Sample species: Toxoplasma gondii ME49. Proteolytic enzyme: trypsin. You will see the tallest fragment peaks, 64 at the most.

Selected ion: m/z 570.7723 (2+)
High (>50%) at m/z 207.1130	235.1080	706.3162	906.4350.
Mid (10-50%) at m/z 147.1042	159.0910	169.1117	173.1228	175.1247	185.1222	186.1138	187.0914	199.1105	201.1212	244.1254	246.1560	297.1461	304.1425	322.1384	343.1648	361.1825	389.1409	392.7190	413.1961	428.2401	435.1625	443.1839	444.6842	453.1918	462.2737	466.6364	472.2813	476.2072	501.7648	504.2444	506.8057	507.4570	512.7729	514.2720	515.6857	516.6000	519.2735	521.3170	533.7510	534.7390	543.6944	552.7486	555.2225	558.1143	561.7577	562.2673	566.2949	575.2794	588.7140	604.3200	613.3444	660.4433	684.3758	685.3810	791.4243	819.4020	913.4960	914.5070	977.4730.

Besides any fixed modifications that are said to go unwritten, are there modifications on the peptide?
No.

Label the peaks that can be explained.
906.44 = y8+; 706.32 = y6+; 207.11 = a2+; 235.11 = b2+; 575.28 = y5+; 246.16 = y2+; 322.14 = b3+; 819.40 = y7+; 476.21 = y4+; 201.12 = int SL; 361.18 = y3+; 977.47 = y9+

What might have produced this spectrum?
YASLMVDDAR, probability 99%

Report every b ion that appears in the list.
b2 and b3.

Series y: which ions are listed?
y2, y3, y4, y5, y6, y7, y8 and y9.

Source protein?
Choline transporter-like protein (TGME49_220930, S8FAW6), residues 142 to 151.

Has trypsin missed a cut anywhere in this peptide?
Missed sites: 0.